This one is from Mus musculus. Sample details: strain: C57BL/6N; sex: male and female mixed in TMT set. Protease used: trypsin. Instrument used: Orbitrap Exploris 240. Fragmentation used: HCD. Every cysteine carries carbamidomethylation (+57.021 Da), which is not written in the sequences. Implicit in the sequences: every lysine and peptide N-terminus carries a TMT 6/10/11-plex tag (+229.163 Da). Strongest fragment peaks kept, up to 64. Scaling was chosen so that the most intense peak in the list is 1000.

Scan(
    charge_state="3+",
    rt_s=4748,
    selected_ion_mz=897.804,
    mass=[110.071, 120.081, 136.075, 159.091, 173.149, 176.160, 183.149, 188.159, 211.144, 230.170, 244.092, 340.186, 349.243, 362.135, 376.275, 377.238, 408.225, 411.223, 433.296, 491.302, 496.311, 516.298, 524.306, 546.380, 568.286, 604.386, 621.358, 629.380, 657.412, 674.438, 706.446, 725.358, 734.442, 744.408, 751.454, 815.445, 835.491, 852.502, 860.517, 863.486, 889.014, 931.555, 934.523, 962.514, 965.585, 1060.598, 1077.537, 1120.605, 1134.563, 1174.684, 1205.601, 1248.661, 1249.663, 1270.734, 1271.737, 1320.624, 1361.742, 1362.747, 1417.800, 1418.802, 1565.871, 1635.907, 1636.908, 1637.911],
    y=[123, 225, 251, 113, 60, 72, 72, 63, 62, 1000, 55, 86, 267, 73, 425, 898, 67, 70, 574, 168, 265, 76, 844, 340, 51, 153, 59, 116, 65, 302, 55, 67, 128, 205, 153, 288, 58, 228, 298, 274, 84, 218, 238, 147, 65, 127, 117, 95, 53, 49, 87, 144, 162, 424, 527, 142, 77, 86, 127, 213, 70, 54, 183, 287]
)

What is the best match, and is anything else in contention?
1. SQALDAFDGADYTAAITFLDK 0.99

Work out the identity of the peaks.
imm(F): 120.08
imm(Y): 136.08
whole tag: 230.17
DGA internal: 244.09
y1: 376.28
y2: 491.30
b3: 516.30
y3: 604.39
b4: 629.38
b5: 744.41
y4: 751.45
b6: 815.45
y5: 852.50
b7: 962.51
y6: 965.59
b8: 1077.54
b9: 1134.56
b10: 1205.60
b11: 1320.62
Probable co-eluting peptide: FFPLEAWQIGK (2+, m/z 897.52): y2 433.30, b2 524.31, y3 546.38, b3 621.36, y4 674.44, b4 734.44, y5 860.52, b5 863.49, y6 931.56, b6 934.52, y7 1060.60, b7 1120.61, b8 1248.66, y9 1270.73, b9 1361.74, y10 1417.80